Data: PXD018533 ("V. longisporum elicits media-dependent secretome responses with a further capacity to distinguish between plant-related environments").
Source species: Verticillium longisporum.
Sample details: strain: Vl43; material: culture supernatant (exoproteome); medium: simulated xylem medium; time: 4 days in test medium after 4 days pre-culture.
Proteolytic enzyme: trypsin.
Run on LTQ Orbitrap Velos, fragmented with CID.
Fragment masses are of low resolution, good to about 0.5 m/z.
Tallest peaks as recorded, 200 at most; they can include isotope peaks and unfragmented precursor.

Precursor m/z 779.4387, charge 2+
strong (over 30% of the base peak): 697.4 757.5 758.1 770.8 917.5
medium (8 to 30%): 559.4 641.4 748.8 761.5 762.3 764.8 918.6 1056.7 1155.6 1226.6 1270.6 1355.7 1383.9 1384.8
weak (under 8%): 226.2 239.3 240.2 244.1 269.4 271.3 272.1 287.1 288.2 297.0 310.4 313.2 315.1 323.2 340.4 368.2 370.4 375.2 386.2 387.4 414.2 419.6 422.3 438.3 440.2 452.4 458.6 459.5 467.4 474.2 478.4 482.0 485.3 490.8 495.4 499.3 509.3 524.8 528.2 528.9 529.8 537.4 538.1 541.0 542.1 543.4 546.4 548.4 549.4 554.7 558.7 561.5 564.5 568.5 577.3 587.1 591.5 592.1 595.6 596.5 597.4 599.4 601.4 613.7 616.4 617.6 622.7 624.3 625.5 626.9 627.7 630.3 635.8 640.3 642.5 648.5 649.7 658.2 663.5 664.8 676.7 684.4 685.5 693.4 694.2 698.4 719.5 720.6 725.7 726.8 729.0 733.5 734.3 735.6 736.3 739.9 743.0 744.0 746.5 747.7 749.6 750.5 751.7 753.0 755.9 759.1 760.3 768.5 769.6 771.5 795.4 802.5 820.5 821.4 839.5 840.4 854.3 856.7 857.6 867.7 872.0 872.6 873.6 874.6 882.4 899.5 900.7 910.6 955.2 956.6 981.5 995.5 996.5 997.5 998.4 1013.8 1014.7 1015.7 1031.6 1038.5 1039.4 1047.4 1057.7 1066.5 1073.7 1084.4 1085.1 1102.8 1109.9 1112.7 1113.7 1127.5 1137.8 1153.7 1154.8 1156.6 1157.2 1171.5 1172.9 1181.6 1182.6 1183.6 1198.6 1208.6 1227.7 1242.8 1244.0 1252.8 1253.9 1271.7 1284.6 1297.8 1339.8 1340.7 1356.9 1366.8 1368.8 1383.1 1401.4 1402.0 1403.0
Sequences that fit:
1) TAAAAVRPTASSSVLR	0.99
Molecular formula: C65H116N22O22
Theoretical neutral mass: 1556.8635 Da
Error: -0.4 ppm
Intensity explained: 39%
Precursor neutral mass: 1556.863 Da
Fragment matches: 770.8 [prec-H2O++]; 917.5 [y9+]; 918.6 [y9+ 13C]; 1383.9 [b15+]; 641.4 [b7+]; 1056.7 [y10-NH3+ or a12+]; 1270.6 [b14+]; 1155.6 [y11-NH3+]; 1226.6 [y12-NH3+]; 1384.8 [b15+ 13C]; 1355.7 [a15+]; 368.2 [b5-H2O+]; 1156.6 [y11-NH3+ 13C]; 899.5 [y9-H2O+]; 1227.7 [y12-NH3+ 13C]; 997.5 [b11+]; 1153.7 [b13-H2O+]; 910.6 [b10+]; 648.5 [y6+]; 485.3 [b6+]; 900.7 [y9-H2O+ 13C]; 624.3 [b7-NH3+]; 642.5 [b7+ 13C]; 467.4 [b6-H2O+]; 1297.8 [y13-NH3+]; 719.5 [y7+]; 1252.8 [b14-H2O+]; 1271.7 [b14+ 13C]; 820.5 [y8+]; 561.5 [y5+]; 271.3 [y2-NH3+]; 998.4 [b11+ 13C]; 649.7 [y6+ 13C]; 720.6 [y7+ 13C]; 1253.9 [b14-H2O+ 13C]